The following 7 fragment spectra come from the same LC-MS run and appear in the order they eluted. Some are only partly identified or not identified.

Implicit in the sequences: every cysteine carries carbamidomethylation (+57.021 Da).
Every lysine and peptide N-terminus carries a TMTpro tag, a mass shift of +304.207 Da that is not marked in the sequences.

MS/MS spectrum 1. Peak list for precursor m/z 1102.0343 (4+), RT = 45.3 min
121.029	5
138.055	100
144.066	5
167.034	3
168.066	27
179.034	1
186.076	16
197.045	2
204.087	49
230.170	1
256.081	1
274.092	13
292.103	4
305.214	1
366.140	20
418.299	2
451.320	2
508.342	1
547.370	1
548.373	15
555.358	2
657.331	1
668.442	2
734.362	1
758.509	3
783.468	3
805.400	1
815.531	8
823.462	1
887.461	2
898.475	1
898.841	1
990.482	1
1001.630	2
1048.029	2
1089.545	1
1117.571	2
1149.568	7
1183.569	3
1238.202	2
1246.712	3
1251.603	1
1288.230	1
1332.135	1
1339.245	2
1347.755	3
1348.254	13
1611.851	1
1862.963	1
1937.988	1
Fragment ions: none
Candidates, best first: none found

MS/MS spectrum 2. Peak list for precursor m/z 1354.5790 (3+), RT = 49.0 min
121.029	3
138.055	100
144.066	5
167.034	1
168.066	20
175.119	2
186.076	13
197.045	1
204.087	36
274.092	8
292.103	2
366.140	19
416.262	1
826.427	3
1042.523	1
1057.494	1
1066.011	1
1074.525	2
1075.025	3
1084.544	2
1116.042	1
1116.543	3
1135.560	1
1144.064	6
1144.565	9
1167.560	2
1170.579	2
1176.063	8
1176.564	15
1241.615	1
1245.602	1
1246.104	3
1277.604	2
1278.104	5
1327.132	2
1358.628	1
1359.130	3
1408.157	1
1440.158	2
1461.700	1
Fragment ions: 138.055 (oxonium HexNAc fragment), 204.087 (oxonium HexNAc), 168.066 (oxonium HexNAc-2H2O), 366.140 (oxonium HexHexNAc), 1176.564 (Y1^2 iso1), 186.076 (oxonium HexNAc-H2O), 1176.063 (Y1^2), 274.092 (oxonium NeuAc-H2O), 1278.104 (Y2^2 iso1), 144.066 (oxonium HexNAc fragment), 826.427 (b5), 1359.130 (Y3^2 iso1), 1277.604 (Y2^2), 292.103 (oxonium NeuAc), 1170.579 (b8), 175.119 (y1), 1074.525 (y9-NH3), 1241.615 (b9), 1057.494 (b7), 1358.628 (Y3^2), 416.262 (y3)
Candidates, best first:
#1 GTFTDCALAN[+1913.6770]M[+15.9949]TEQIR (prob. 90%)
Precursor mass error: +1.7 ppm
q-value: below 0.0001
Source protein: Collagen alpha-2(VI) chain (COL6A2, P12110)

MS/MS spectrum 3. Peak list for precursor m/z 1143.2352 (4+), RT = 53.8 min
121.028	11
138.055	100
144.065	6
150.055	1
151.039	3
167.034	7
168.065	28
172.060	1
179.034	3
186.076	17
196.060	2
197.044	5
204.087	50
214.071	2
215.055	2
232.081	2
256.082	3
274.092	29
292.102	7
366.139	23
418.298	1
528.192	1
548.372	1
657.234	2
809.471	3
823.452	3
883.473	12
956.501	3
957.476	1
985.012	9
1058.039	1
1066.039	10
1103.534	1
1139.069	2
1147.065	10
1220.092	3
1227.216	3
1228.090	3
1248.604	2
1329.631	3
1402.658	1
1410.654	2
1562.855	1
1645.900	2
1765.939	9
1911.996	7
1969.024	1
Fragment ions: 138.055 (oxonium HexNAc fragment), 204.087 (oxonium HexNAc), 274.092 (oxonium NeuAc-H2O), 168.065 (oxonium HexNAc-2H2O), 366.139 (oxonium HexHexNAc), 186.076 (oxonium HexNAc-H2O), 883.473 (Y1^2), 1066.039 (Y3^2), 1147.065 (Y4^2), 985.012 (Y2^2), 1765.939 (Y1), 292.102 (oxonium NeuAc), 1911.996 (Y1+Fuc), 144.065 (oxonium HexNAc fragment), 956.501 (Y1+Fuc^2), 809.471 (b4), 1228.090 (Y5^2), 657.234 (oxonium HexHexNAcNeuAc), 1969.024 (Y2), 418.298 (b1), 1058.039 (Y2+Fuc^2), 1562.855 (Y0), 528.192 (oxonium Hex2HexNAc)
Candidates, best first:
#1 LYLDHNN[+3007.0580]LTR (prob. 90%)
Precursor mass error: -0.0 ppm
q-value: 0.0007
Source protein: Fibromodulin (FMOD, Q06828)

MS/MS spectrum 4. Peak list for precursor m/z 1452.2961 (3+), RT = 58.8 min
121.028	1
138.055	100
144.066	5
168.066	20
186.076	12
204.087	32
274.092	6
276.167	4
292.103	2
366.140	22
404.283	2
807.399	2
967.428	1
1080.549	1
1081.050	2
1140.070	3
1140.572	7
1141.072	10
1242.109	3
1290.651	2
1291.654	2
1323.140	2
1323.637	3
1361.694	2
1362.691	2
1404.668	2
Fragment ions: none
Candidates, best first: unknown

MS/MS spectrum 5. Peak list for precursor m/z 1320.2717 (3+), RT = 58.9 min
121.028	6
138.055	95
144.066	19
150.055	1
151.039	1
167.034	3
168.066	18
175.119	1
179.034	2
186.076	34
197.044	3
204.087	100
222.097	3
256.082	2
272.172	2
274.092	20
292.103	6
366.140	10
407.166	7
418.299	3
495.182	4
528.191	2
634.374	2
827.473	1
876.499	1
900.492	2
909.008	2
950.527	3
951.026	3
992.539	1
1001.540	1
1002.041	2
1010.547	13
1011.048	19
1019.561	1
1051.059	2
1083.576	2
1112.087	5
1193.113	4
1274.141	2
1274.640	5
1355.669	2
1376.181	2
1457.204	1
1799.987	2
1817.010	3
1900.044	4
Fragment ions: 204.087 (oxonium HexNAc), 138.055 (oxonium HexNAc fragment), 186.076 (oxonium HexNAc-H2O), 274.092 (oxonium NeuAc-H2O), 144.066 (oxonium HexNAc fragment), 1011.048 (Y1^2 iso1), 168.066 (oxonium HexNAc-2H2O), 1010.547 (Y1^2), 366.140 (oxonium HexHexNAc), 292.103 (oxonium NeuAc), 1112.087 (Y2^2), 1274.640 (Y4^2 iso1), 1193.113 (Y3^2), 1817.010 (Y0), 418.299 (b1), 909.008 (Y0^2), 634.374 (b3), 1274.141 (Y4^2), 272.172 (y2), 528.191 (oxonium Hex2HexNAc), 1083.576 (Y1+Fuc^2), 827.473 (y8), 175.119 (y1), 876.499 (b5)
Candidates, best first:
#1 ITDIEN[+2141.7880]GSLANIPR (prob. 90%)
Precursor mass error: +0.9 ppm
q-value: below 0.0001
Source protein: Asporin (ASPN, Q9BXN1)

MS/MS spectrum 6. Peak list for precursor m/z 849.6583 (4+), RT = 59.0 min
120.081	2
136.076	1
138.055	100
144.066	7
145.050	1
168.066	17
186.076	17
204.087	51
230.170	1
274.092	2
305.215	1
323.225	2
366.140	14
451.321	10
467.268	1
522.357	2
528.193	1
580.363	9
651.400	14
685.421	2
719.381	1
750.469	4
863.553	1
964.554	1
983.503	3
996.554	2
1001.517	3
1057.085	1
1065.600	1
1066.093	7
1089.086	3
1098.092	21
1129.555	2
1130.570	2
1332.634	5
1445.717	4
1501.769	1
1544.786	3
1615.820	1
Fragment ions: 138.055 (oxonium HexNAc fragment), 204.087 (oxonium HexNAc), 1098.092 (Y1^2), 168.066 (oxonium HexNAc-2H2O), 186.076 (oxonium HexNAc-H2O), 366.140 (oxonium HexHexNAc), 651.400 (y3), 451.321 (y1), 580.363 (y2), 144.066 (oxonium HexNAc fragment), 750.469 (y4), 120.081 (imm(F)), 996.554 (Y0^2), 1129.555 (b7), 863.553 (y5), 528.193 (oxonium Hex2HexNAc), 305.215 (cleaved tag)
Candidates, best first:
#1 NM[+15.9949]TLFSDLVAEK with an N-glycan of about 1404 Da, composition not settled (prob. 90%)

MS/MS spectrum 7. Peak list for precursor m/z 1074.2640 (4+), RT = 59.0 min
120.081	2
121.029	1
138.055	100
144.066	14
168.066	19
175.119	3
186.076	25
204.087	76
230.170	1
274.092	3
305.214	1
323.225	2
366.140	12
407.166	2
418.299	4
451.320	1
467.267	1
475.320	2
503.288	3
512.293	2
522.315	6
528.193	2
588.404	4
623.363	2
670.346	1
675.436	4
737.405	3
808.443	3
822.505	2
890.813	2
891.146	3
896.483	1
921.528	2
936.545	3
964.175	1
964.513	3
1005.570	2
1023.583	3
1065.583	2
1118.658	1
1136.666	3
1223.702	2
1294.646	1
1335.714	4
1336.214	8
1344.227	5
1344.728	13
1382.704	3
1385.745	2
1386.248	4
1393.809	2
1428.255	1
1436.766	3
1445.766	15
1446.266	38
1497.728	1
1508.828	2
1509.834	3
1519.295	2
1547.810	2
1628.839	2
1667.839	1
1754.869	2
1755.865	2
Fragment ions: 138.055 (oxonium HexNAc fragment), 204.087 (oxonium HexNAc), 1446.266 (Y1^2 iso1), 186.076 (oxonium HexNAc-H2O), 168.066 (oxonium HexNAc-2H2O), 1445.766 (Y1^2), 144.066 (oxonium HexNAc fragment), 1344.728 (Y0^2 iso1), 366.140 (oxonium HexHexNAc), 522.315 (y4), 1344.227 (Y0^2), 588.404 (b3), 418.299 (b1), 675.436 (b4), 808.443 (y7), 1023.583 (b7), 737.405 (y6), 964.513 (Y1^3 iso1), 936.545 (b6), 1136.666 (b8), 175.119 (y1), 1509.834 (b12 iso1), 822.505 (b5), 1508.828 (b12), 623.363 (y5), 1005.570 (b7-H2O), 120.081 (imm(F)), 475.320 (b2), 1065.583 (y10), 921.528 (y8), 528.193 (oxonium Hex2HexNAc), 1393.809 (b11), 1223.702 (b9), 964.175 (Y1^3), 305.214 (cleaved tag), 896.483 (Y0^3), 1118.658 (b8-H2O), 1294.646 (y12)
Candidates, best first:
#1 LGLSFNSISAVDNGSLANTPHLR carrying about 1607 Da of N-glycan of unsettled composition (prob. 90%)

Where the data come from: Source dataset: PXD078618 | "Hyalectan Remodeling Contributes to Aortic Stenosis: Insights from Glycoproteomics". The biological source of the sample is Homo sapiens. Guanidine HCl extracts of valve leaflets; reduction, alkylation, trypsin/LysC digestion, C18 cleanup, TMTpro 16plex labelling, HILIC-Z glycopeptide enrichment into 16 fractions; nanoLC C18 on Orbitrap Ascend with HCD-alt-EThcD. Sample details: material: aortic valve leaflet; extract: guanidine HCl extract, glycopeptide enriched (HILIC-Z); multiplexed groups: control valve, noncalcified and calcified regions of diseased valve, pooled reference. enzyme=trypsin. Mass spectrometer: Orbitrap Ascend. Fragmentation method: HCD.